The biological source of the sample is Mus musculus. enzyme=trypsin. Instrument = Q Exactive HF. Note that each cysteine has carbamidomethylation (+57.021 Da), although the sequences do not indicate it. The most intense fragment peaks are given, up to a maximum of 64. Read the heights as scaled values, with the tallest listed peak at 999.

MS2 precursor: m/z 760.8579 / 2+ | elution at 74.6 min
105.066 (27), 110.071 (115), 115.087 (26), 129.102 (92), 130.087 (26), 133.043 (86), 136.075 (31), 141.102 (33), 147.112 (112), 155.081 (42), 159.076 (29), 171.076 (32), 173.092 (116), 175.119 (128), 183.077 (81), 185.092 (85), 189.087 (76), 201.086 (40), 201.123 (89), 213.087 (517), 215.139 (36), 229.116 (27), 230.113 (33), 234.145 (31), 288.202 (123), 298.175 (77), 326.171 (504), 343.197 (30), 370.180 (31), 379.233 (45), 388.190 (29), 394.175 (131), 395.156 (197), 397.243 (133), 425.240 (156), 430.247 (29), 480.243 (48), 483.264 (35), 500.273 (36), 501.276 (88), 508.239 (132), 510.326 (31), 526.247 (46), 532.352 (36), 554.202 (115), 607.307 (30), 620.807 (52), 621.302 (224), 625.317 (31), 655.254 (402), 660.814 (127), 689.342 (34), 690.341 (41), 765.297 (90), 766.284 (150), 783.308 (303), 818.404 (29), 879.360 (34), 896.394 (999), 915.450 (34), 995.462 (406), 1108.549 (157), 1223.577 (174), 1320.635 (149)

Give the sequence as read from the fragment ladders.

The precursor at m/z 760.8579 with charge 2+ has a neutral mass of 1519.701 Da.

Here is the y series, read from the C-terminus and starting from water plus a proton (19.018):
y1 147.112: +128.094 = K
y2 234.145: +87.033 = S
y3 394.175: +160.030 = C(+57.02)
y4 554.202: +160.027 = C(+57.02)
y5 655.254: +101.052 = T
y6 783.308: +128.054 = Q
y7 896.394: +113.086 = L/I
y8 995.462: +99.068 = V
y9 1108.549: +113.087 = L/I
y10 1223.577: +115.028 = D
y11 1320.635: +97.058 = P
MH+ minus the last y ion: 200.07 = a gap, perhaps A + E

Reading the b ions from the N-terminus, with a proton (1.007) as the start:
b2 201.086: +200.079 = a gap, perhaps A + E
b 526.247: +325.161 = residues not identified by this step
b 625.317: +99.070 = V

Together the steps give [gap 200.079]PDLVLQTCCSK, with each open stretch written as its mass. Any L could be I.

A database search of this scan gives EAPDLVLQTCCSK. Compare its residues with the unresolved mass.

Gap 200.079 -> EA (200.080)
The peptide's calculated mass is 1519.701 Da.

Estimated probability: 0.99
What each peak is:
y7	896.394
internal PD	213.087
internal PDL	326.171
y8	995.462
y5	655.254
y6	783.308
b4-H2O	395.156
y10	1223.577
y9	1108.549
internal PDLV	425.240
y6-NH3	766.284
y11	1320.635
b5-H2O	508.239
y3	394.175
y11++	660.814
a2	173.092
y4	554.202
y1	147.112
y1-H2O	129.102
y6-H2O	765.297
internal DL-CO	201.123
immonium C(cam)	133.043
internal PD-CO	185.092
b2-H2O	183.077
b5	526.247
b2	201.086
y7-NH3	879.360
internal QT	230.113
b6	625.317
y2	234.145
internal LQT	343.197
b6-H2O	607.307
internal DL	229.116
y1-NH3	130.087